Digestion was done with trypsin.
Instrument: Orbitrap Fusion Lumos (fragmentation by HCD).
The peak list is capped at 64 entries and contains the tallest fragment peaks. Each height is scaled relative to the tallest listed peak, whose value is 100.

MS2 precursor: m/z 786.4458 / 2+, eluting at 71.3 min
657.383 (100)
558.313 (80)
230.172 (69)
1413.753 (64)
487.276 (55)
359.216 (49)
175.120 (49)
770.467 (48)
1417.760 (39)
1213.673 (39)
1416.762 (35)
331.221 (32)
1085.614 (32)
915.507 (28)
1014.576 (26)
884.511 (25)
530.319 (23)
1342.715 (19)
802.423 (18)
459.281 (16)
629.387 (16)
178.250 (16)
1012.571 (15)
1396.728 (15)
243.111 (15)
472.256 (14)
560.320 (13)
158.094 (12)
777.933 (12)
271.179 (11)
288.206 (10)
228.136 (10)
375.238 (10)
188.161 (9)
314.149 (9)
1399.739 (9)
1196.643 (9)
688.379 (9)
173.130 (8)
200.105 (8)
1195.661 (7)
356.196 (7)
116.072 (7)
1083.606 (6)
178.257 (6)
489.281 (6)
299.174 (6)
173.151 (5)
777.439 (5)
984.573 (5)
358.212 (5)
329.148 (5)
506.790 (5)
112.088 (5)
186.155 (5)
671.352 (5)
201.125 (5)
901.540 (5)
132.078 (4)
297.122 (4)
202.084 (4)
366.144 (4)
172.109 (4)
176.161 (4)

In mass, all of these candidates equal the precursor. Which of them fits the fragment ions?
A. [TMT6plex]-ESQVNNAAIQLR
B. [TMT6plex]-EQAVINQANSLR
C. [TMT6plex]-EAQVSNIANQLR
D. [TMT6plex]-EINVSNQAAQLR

B
Matching the b and y ions to the spectrum gives 4 for A, 19 for B, 8 for C and 4 for D.

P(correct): 0.99
Fragment matches: 175.120 [y(1)], 288.206 [y(2)], 375.238 [y(3)], 489.281 [y(4)], 560.320 [y(5)], 688.379 [y(6)], 802.423 [y(7)], 915.507 [y(8)], 1014.576 [y(9)], 1085.614 [y(10)], 1213.673 [y(11)], 359.216 [b(1)], 487.276 [b(2)], 558.313 [b(3)], 657.383 [b(4)], 770.467 [b(5)], 884.511 [b(6)], 1012.571 [b(7)], 1083.606 [b(8)], 158.094 [y(1)-NH3], 271.179 [y(2)-NH3], 358.212 [y(3)-NH3], 472.256 [y(4)-NH3], 671.352 [y(6)-NH3], 1195.661 [y(11)-H2O], 1196.643 [y(11)-NH3], 331.221 [a(1)], 459.281 [a(2)], 530.319 [a(3)], 629.387 [a(4)], 984.573 [a(7)], 777.439 [precursor-H2O++], 777.933 [precursor-NH3++], 172.109 [QA-CO internal], 173.130 [SL-CO internal], 200.105 [QA internal], 201.125 [SL internal], 202.084 [NS internal], 228.136 [IN internal], 243.111 [NQ internal], 299.174 [QAV internal], 314.149 [NQA internal], 356.196 [INQ internal], 112.088 [imm(R-NH3)], 230.172 [whole tag]